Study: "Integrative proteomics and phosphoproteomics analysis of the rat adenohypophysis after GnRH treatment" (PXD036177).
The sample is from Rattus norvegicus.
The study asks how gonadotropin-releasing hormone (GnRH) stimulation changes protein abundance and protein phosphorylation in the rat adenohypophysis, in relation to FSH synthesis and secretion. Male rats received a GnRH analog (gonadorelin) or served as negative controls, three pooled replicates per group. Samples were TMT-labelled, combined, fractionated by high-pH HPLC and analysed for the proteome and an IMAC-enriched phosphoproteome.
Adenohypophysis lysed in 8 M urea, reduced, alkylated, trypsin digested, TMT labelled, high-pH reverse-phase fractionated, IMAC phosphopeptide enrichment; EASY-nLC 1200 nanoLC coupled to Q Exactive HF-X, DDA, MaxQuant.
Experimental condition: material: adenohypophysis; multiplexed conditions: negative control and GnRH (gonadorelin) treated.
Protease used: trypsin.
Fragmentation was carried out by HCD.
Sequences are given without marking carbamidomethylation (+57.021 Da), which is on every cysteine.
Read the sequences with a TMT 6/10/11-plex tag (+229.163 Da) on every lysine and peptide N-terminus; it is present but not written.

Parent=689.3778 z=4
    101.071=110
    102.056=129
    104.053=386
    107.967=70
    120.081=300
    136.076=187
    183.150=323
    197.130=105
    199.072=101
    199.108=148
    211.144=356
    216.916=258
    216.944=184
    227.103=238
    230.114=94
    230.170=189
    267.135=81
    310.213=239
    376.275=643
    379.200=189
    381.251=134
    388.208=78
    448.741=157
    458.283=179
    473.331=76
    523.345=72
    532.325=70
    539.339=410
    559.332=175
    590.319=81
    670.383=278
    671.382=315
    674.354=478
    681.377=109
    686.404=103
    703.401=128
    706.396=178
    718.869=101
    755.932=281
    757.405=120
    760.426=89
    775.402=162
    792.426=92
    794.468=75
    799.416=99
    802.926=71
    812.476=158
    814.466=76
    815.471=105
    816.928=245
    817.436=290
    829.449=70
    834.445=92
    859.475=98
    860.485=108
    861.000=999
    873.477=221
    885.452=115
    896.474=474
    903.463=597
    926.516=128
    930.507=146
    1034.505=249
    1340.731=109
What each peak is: none
Top candidate: unassigned